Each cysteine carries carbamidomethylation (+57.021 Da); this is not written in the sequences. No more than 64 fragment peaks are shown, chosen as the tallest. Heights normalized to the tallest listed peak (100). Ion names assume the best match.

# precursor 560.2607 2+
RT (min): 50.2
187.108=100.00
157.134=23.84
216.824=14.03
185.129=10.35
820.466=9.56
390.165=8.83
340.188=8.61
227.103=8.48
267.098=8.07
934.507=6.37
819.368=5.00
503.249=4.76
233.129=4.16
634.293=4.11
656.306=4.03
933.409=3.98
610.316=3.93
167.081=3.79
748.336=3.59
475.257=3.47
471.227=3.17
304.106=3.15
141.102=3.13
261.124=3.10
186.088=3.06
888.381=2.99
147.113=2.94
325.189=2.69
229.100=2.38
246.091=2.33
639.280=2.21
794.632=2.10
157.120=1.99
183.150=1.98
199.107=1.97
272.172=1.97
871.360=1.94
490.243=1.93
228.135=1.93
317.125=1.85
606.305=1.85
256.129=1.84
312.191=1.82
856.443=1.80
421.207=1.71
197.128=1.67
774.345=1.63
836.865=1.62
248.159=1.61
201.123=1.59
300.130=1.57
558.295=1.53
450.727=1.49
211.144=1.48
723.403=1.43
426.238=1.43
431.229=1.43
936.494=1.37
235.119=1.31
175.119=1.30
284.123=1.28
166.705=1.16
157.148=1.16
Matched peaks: 187.11 [y2 +PA], 261.12 [b2 +YP], 390.17 [b3 +E], 503.25 [b4 +I], 634.29 [b5 +M], 748.34 [b6 +N], 819.37 [b7 +A], 933.41 [b8 +N], 284.12 [y3-17], 233.13 [a2], 475.26 [a4], 186.09 [internal NA], 199.11 [internal PE-28], 227.10 [internal PE], 246.09 [internal MN], 300.13 [internal NAN], 317.13 [internal MNA], 340.19 [internal PEI], 471.23 [internal PEIM], 656.31 [internal PEIMNA]
Peptide call: YPEIMNANPA
Probability: 99%
Competing matches: none found
Modified residues: none
Molecular formula: C49H74N12O16S
Calculated monoisotopic mass: 1118.5066 Da
Precursor mass error: +0.2 ppm
Share of listed intensity explained: 55%
Bond coverage: 7 of 9
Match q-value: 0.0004
Protein: Secretogranin-2 (SCG2, P20616)
Protein positions: 511-520
Measured neutral mass: 1118.507 Da
Cleavage: one end was not made by the enzyme

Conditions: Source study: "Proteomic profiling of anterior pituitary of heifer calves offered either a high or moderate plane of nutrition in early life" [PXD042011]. Source organism: Bos taurus. Conditions of this sample: material: anterior pituitary; time: 21 weeks of age. Proteins were digested with trypsin. Instrument: Q Exactive HF (fragmentation by HCD).